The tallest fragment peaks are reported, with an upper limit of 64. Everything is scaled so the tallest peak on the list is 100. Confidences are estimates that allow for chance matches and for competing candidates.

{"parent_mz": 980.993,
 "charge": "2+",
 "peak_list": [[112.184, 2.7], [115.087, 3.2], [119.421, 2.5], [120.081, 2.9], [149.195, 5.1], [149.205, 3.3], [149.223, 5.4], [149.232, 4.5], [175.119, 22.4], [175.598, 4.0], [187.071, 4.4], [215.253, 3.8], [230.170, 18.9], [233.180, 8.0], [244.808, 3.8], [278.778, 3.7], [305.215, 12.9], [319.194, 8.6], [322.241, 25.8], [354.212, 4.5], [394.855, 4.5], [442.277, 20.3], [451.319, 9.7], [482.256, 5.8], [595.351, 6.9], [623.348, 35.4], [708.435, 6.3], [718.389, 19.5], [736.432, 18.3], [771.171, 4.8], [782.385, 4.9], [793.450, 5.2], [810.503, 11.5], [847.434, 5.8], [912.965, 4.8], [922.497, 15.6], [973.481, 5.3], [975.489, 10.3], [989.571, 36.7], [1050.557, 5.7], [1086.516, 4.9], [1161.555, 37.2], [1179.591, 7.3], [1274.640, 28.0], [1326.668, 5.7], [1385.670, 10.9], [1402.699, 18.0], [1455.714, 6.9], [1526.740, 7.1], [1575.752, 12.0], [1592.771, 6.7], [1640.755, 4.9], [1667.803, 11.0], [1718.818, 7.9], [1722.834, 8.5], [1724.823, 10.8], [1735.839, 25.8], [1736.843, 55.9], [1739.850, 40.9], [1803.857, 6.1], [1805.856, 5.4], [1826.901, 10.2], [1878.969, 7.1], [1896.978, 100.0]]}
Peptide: [TMTpro]-W[Trp->Kynurenin]QIGEQEFEALM[Oxidation]R - probable
Calculated mass: 1959.9685 Da
Source protein: Alpha-adducin (Add1, Q9QYC0)
Position in protein: 370-382
Organism: Mus musculus
Peak labels:
y(1)	175.119
y(6)	782.385
b(2)	623.348
b(3)	736.432
b(4)	793.450
b(5)	922.497
b(6)	1050.557
b(7)	1179.591
b(8)	1326.668
b(9)	1455.714
b(10)	1526.740
y(4)-64	442.277
y(6)-64	718.389
y(7)-64	847.434
y(8)-64	975.489
y(10)-64	1161.555
y(11)-64	1274.640
y(12)-64	1402.699
a(2)	595.351
a(3)	708.435
F immonium	120.081
whole tag	305.215

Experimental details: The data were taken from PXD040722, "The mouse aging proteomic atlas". The sample material stems from Mus musculus. Sample conditions: strain: C57BL/6J; genotype: wild type; mixed in run: ages 6, 15, 24 and 30 months. Digestion was done with trypsin. Instrument: Orbitrap Fusion Lumos.